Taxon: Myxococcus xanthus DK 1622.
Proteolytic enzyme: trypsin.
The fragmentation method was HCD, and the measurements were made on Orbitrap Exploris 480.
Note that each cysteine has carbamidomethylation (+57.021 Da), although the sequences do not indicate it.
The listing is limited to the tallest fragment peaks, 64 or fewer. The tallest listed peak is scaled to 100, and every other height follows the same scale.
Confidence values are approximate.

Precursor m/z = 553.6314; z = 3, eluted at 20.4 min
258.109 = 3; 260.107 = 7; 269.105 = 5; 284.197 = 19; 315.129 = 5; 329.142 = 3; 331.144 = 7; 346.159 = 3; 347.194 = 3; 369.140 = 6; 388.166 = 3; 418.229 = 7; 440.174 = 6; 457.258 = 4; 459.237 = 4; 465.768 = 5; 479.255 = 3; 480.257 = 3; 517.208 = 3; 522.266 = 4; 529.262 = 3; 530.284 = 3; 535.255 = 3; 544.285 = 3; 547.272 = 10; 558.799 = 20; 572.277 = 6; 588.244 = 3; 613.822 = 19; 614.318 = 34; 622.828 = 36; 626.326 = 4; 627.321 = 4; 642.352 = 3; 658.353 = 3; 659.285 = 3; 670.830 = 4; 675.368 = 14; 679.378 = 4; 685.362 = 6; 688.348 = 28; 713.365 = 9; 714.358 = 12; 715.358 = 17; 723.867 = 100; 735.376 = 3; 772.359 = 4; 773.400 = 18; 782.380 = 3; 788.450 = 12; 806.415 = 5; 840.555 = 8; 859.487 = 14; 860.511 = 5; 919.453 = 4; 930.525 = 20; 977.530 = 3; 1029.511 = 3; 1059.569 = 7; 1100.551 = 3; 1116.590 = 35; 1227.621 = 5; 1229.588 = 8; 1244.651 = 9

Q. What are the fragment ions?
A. y(14)++ 723.867, y(12)++ 622.828, y(11) 1116.590, y(12)-NH3++ 614.318, y(13)++ 688.348, y(11)++ 558.799, y(9) 930.525, y(12)-H2O++ 613.822, b(3) 284.197, y(15)++ 773.400, y(14)-NH3++ 715.358, y(8) 859.487, y(6) 675.368, y(7) 788.450, y(5) 547.272, y(12) 1244.651, int(MQ) 260.107, int(AMQ) 331.144, y(4) 418.229, y(10) 1059.569, y(12)-NH3 1227.621, int(QGE) 315.129, y(9)++ 465.768, y(9)-NH3++ 457.258, y(13)+++ 459.237, y(10)++ 530.284, y(5)-H2O 529.262, b(8)-H2O 782.380, int(AMQG) 388.166, int(GEA) 258.109, y(3) 347.194

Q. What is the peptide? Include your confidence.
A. LVAMQGEAALKEAEAK
P(correct): 0.99